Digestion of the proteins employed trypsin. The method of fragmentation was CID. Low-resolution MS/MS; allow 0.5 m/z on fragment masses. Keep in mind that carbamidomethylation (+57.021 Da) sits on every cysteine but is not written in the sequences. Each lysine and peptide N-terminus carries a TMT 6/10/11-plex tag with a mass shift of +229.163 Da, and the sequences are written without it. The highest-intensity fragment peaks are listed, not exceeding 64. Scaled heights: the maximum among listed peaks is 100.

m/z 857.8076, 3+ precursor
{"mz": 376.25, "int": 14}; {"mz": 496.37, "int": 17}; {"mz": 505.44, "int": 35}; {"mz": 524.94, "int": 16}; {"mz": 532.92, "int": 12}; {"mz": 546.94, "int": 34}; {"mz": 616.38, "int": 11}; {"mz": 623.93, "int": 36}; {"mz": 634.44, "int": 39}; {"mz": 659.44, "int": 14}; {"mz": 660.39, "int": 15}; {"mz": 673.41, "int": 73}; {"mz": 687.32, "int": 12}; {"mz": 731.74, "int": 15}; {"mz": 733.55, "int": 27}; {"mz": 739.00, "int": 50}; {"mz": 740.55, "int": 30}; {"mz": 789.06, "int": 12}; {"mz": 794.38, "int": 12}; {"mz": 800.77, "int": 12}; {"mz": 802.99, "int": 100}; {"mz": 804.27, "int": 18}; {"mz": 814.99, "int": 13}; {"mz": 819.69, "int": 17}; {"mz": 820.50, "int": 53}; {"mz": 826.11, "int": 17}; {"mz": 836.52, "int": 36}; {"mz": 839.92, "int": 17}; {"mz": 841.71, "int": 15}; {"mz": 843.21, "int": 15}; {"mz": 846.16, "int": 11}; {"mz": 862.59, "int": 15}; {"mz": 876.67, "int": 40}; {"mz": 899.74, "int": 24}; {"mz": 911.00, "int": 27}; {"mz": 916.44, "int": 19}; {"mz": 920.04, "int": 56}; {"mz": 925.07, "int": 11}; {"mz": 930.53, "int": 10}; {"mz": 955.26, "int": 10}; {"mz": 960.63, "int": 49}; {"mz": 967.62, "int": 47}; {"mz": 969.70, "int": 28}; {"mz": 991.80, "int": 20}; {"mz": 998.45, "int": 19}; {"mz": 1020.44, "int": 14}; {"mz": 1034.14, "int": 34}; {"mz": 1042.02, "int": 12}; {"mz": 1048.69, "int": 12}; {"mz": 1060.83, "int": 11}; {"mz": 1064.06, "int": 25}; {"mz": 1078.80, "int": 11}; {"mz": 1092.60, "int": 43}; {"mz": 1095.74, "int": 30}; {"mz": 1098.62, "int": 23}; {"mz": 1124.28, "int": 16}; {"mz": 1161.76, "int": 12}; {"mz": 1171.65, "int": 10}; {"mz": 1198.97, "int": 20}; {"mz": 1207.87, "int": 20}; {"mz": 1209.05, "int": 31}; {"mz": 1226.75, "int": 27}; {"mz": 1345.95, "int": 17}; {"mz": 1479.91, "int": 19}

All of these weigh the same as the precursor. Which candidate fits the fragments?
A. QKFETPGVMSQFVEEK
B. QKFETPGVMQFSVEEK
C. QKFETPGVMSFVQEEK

Best fit: B
Tally of matched b and y ions: 22 for A, 25 for B and 19 for C.

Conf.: 99%
Fragment ions:
376.25: y1
496.37: b4 2+
505.44: y2
546.94: b5 2+
623.93: b7 2+
634.44: y3
673.41: b8 2+
733.55: y4
739.00: b9 2+ or y15 3+
740.55: y11 2+
802.99: b10 2+
820.50: y5
862.59: b3
876.67: b11 2+
920.04: b12 2+
960.63: b13-H2O 2+
967.62: y6
969.70: b13 2+
991.80: b4
1034.14: b14 2+
1092.60: b5
1095.74: y7
1098.62: b15 2+
1161.76: a6
1226.75: y8
1345.95: b8
1479.91: y11